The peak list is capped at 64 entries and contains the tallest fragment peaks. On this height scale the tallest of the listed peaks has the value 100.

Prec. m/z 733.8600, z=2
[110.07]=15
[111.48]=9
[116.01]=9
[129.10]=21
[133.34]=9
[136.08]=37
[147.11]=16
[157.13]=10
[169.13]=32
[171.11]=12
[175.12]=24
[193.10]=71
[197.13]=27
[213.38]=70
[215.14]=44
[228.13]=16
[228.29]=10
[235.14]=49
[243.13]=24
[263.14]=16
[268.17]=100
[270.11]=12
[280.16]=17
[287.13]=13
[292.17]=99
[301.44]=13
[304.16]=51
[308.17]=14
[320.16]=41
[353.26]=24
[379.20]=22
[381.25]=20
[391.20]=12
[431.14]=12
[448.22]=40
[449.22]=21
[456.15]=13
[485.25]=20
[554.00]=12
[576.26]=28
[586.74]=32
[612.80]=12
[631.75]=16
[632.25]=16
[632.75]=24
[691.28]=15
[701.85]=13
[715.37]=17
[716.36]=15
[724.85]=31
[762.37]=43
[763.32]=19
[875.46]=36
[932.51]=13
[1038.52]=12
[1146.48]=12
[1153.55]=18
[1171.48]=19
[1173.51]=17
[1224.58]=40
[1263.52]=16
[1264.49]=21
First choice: EIADYLSAGKDER (confidence 0.98)
Molecular formula: C62H99N17O24
Monoisotopic mass: 1465.7049 Da
Intensity explained: 25%
Bonds covered: 7 of 12
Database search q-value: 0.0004
Protein: IST1 homolog (ist1, Q7ZVT1)
Taxon: Danio rerio
Observed mass: 1465.705 Da
Residues the ladder does not order: E1-I2, S7-D11
Labelled peaks: 175.12 = y1, 304.16 = y2, 762.37 = y7, 875.46 = y8, 1038.52 = y9, 1153.55 = y10, 1224.58 = y11, 612.80 = y11++, 243.13 = b2, 287.13 = y2-NH3, 215.14 = a2, 724.85 = p-H2O++, 136.08 = immonium Y

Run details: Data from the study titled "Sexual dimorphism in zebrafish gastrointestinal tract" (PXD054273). The sample is from Danio rerio. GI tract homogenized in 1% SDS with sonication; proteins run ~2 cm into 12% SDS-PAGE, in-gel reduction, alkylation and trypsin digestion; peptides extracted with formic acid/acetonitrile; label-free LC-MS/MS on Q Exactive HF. Experimental condition: material: gastrointestinal tract. Peptides were produced with trypsin as the protease. The fragmentation method was HCD, and the measurements were made on Q Exactive HF.